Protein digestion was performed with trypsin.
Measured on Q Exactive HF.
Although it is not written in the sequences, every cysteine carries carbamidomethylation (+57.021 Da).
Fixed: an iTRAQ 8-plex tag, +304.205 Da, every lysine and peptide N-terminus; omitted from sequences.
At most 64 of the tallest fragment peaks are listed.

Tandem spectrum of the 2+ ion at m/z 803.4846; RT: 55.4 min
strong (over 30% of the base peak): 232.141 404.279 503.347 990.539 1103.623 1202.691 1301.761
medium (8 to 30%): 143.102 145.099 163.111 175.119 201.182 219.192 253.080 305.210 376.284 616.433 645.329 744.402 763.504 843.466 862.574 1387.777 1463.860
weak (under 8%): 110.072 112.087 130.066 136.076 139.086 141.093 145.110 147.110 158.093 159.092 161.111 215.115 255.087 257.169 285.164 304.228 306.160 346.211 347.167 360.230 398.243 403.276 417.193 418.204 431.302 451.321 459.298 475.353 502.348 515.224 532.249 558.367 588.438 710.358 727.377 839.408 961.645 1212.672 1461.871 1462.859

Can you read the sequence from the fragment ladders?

Precursor at m/z 803.4846 and 2+, hence neutral mass 1604.955 Da.

y fragments, read from the C-terminus, starting with one water and one proton (19.018):
y1 175.119: +156.101 = R
y2 232.141: +57.022 = G
y3 347.167: +115.026 = D
y4 418.204: +71.037 = A
y5 532.249: +114.045 = N
y6 645.329: +113.080 = L/I
y7 744.402: +99.073 = V
y8 843.466: +99.064 = V
y9 990.539: +147.073 = F
y10 1103.623: +113.084 = L/I
y11 1202.691: +99.068 = V
What is left from the last y ion to MH+: 403.27 = V with the terminal +304.21

For the b series, read from the N-terminus and start from a proton (1.007):
b1 404.279: +403.272 = V with the terminal +304.21
b2 503.347: +99.068 = V
b3 616.433: +113.086 = L/I
b4 763.504: +147.071 = F
b5 862.574: +99.070 = V
b6 961.645: +99.071 = V

So the match is VVIFVVINADGR, and its mass works out to 1604.956 Da. Telling L from I takes more than these masses.

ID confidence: very strong
Interpreted peaks: 112.087 is imm. R-NH3 | 158.093 is y1-NH3 | 175.119 is y1 | 215.115 is y2-NH3 | 232.141 is y2 | 346.211 is int. FVV | 347.167 is y3 | 360.230 is int. VIF | 376.284 is a1 | 398.243 is int. VINA | 404.279 is b1 | 418.204 is y4 | 459.298 is int. VIFV | 475.353 is a2 | 503.347 is b2 | 515.224 is y5-NH3 | 532.249 is y5 | 588.438 is a3 | 616.433 is b3 | 645.329 is y6 | 727.377 is y7-NH3 | 744.402 is y7 | 763.504 is b4 | 843.466 is y8 | 862.574 is b5 | 961.645 is b6 | 990.539 is y9 | 1103.623 is y10 | 1202.691 is y11